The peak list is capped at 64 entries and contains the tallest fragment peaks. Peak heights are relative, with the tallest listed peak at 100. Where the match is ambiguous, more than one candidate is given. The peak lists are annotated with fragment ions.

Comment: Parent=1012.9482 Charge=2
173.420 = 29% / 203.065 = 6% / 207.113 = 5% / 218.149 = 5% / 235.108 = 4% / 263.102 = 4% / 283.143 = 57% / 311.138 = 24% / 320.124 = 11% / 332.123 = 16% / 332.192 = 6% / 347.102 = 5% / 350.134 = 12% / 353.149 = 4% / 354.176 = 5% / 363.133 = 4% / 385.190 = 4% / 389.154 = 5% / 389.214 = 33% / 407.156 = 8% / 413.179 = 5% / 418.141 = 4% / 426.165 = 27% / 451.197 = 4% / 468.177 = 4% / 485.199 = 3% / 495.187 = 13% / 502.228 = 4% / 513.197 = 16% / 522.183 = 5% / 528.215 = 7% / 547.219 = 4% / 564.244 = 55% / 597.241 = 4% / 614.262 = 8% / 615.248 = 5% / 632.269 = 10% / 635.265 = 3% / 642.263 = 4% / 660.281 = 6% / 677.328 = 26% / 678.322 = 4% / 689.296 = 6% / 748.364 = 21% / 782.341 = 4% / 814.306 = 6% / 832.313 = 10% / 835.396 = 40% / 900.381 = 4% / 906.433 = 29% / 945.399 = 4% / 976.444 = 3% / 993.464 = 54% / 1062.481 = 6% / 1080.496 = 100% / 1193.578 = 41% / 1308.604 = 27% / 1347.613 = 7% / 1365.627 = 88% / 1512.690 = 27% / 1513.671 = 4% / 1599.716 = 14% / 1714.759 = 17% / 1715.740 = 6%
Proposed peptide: no confident match
Measured neutral mass: 2023.882 Da

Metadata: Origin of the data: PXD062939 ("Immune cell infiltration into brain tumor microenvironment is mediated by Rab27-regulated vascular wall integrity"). Species: Mus musculus. Recorded for this sample: genotype: Rab27a/b double heterozygous; time: 3 months of age. The proteins had been digested by trypsin. Spectra from Orbitrap Fusion.